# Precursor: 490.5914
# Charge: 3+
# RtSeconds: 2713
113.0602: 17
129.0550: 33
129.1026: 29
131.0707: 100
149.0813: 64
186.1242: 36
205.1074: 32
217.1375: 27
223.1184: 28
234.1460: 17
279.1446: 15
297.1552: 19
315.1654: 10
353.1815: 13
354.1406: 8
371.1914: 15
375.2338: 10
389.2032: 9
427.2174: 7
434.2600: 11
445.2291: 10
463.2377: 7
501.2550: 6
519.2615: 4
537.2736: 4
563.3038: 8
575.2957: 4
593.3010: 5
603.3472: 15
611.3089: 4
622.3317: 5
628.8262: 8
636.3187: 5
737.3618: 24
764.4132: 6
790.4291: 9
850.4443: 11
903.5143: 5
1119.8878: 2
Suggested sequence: NVTDHINIESISK
ID confidence: 0.99
Could also be: n/a
PTMs: none | Calculated mass: 1468.7522 Da | Error: +0.1 ppm | Matched intensity: 26% | Backbone bonds with an ion: 7 of 12 | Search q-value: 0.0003 | Taxon: Plasmodium falciparum
Peak assignments: 129.10 y1-H2O; 186.12 a2; 234.15 y2; 297.16 b3-H2O; 315.17 b3; 354.14 int(TDH); 434.26 y4; 445.23 b8-H2O 2+; 563.30 y5; 628.83 y11 2+; 790.43 y7; 903.51 y8

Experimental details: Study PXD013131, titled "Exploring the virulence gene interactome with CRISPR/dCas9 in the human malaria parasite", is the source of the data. The sample was taken from Plasmodium falciparum 3D7. Experimental condition: strain: 3D7. Proteins were cut into peptides with trypsin. Instrument: Q Exactive HF-X (fragmentation by HCD).